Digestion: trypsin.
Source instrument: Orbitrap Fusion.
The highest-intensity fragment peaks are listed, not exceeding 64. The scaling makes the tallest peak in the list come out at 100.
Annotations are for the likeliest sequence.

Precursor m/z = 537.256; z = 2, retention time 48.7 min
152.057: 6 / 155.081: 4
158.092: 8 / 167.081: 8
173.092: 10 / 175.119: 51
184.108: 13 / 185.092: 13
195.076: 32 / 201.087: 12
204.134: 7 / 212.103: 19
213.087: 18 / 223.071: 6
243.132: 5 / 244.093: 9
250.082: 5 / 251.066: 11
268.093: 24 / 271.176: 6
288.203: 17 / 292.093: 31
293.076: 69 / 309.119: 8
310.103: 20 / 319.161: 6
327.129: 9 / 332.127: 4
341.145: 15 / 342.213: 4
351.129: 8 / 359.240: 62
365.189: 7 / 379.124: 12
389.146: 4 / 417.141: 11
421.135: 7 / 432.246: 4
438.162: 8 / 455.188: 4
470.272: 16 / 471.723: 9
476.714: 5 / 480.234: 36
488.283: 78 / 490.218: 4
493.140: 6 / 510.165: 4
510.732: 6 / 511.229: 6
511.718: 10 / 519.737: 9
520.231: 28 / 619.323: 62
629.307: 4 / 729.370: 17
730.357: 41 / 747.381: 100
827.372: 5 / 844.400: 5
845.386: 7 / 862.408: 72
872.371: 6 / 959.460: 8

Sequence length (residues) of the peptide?
9 residues long.

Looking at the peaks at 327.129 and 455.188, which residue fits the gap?
The residue mass of glutamine (Q) is 128.059, which matches the gap of 128.059.

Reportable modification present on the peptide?
The answer is no.

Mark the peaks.
mz,ion
175.119,y1 +R
288.203,y2 +I
359.240,y3 +A
488.283,y4 +E
619.323,y5 +M
747.381,y6 +Q
862.408,y7 +D
959.460,y8 +P
480.234,y8(2+)
212.103,b2 +NP
327.129,b3 +D
455.188,b4 +Q
158.092,y1-NH3
271.176,y2-NH3
342.213,y3-NH3
470.272,y4-H2O
729.370,y6-H2O
730.357,y6-NH3
365.189,y6-H2O(2+)
844.400,y7-H2O
845.386,y7-NH3
471.723,y8-NH3(2+)
195.076,b2-NH3
309.119,b3-H2O
310.103,b3-NH3
438.162,b4-NH3
184.108,a2
173.092,int. EA-CO
185.092,int. PD-CO
201.087,int. EA
213.087,int. PD
244.093,int. DQ
332.127,int. MEA
341.145,int. PDQ
389.146,int. QME

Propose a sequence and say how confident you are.
NPDQMEAIR (very high, 99%)

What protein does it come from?
NAD-dependent epimerase/dehydratase domain-containing protein (SPO3755, Q5LM08, Ruegeria pomeroyi), residues 34 to 42.